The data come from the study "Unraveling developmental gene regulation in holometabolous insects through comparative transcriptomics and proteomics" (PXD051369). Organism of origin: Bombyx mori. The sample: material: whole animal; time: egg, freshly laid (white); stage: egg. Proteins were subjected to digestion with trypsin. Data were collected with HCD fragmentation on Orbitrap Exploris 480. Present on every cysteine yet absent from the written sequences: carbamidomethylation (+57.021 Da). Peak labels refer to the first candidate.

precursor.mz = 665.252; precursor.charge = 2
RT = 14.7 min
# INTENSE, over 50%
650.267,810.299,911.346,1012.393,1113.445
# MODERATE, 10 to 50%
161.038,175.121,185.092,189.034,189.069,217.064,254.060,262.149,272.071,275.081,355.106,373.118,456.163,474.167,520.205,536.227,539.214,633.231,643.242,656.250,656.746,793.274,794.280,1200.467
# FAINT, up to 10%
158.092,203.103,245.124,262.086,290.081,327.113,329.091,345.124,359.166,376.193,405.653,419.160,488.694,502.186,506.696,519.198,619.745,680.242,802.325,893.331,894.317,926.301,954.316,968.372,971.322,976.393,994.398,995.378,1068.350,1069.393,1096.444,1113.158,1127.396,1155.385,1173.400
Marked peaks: 158.092 = y1-NH3, 175.121 = y1, 185.092 = TT-H2O internal, 189.069 = a2, 203.103 = TT internal, 217.064 = b2, 245.124 = y2-NH3, 262.086 = TC internal, 262.149 = y2, 275.081 = CN internal, 359.166 = y3-NH3, 376.193 = y3, 405.653 = y6++, 419.160 = b4, 506.696 = y8++, 519.198 = y4-NH3, 520.205 = b5, 536.227 = y4, 633.231 = y5-NH3, 650.267 = y5, 656.250 = p-H2O++, 656.746 = p-NH3++, 680.242 = b6, 793.274 = y6-NH3, 794.280 = b7, 810.299 = y6, 893.331 = y7-H2O, 894.317 = y7-NH3, 911.346 = y7, 954.316 = b8, 994.398 = y8-H2O, 995.378 = y8-NH3, 1012.393 = y8, 1068.350 = b9, 1113.445 = y9, 1127.396 = a10, 1155.385 = b10
Best candidate: M[+15.9949]S[-18.0106]TTTCNCNSR
Match probability: 90%
PTMs: oxidation on M1 and dehydration on S2
Elemental formula: C47H80N18O21S3
Theoretical neutral mass: 1328.4908 Da
Bond coverage: 9 of 10
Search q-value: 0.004
Observed mass: 1328.489 Da